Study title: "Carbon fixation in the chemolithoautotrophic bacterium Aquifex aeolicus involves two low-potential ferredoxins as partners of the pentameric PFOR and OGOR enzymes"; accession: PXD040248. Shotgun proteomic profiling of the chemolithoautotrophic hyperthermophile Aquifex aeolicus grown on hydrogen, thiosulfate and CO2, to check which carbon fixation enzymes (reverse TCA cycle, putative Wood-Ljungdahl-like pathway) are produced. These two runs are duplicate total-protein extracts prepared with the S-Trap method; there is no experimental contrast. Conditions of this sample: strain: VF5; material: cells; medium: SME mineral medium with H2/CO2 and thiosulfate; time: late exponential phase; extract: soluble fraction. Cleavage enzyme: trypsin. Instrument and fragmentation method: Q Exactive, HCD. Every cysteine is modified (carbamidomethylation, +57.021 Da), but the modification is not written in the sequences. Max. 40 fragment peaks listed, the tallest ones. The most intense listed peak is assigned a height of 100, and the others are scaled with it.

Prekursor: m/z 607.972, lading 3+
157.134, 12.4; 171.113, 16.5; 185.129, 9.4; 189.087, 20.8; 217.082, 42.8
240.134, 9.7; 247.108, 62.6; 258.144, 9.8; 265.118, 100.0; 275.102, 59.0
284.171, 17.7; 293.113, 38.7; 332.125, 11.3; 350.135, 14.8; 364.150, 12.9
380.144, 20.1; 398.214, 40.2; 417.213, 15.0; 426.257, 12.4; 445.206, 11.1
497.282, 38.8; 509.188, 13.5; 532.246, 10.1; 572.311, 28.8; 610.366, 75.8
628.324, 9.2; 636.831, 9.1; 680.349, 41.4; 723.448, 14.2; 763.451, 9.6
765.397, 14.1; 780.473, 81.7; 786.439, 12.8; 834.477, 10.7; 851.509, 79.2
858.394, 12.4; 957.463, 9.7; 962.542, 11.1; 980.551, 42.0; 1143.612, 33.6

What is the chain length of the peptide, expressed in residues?
It has 16 residues.

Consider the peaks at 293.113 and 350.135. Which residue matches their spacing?
The separation is 57.022, consistent with glycine (G) at residue mass 57.021.

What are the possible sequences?
EYGLSEYEAGILVNHK 0.99

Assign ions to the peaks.
171.113 → internal-GL
189.087 → internal-SE-CO
217.082 → internal-SE
240.134 → internal-GLS-H2O
258.144 → internal-GLS
265.118 → a2
275.102 → b2-H2O
284.171 → y2
293.113 → b2
332.125 → b3-H2O
350.135 → b3
364.150 → internal-YEA
380.144 → internal-SEY
398.214 → y3
426.257 → y8 2+
445.206 → b4-H2O
497.282 → y4
509.188 → internal-SEYE
572.311 → y10 2+
610.366 → y5
628.324 → y11-NH3 2+
636.831 → y11 2+
680.349 → y12 2+
723.448 → y6
763.451 → y7-NH3
765.397 → y14 2+
780.473 → y7
834.477 → y8-NH3
851.509 → y8
962.542 → y9-H2O
980.551 → y9
1143.612 → y10

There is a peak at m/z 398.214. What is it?
The ion y3 accounts for m/z 398.214: the last 3 residues (NHK), charge 1+.

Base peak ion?
The ion a2 accounts for m/z 265.118: the first 2 residues (EY), charge 1+, minus CO.

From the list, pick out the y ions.
y2, y3, y4, y5, y6, y7, y8, y9, y10, y11, y12 and y14.

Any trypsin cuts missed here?
It has none.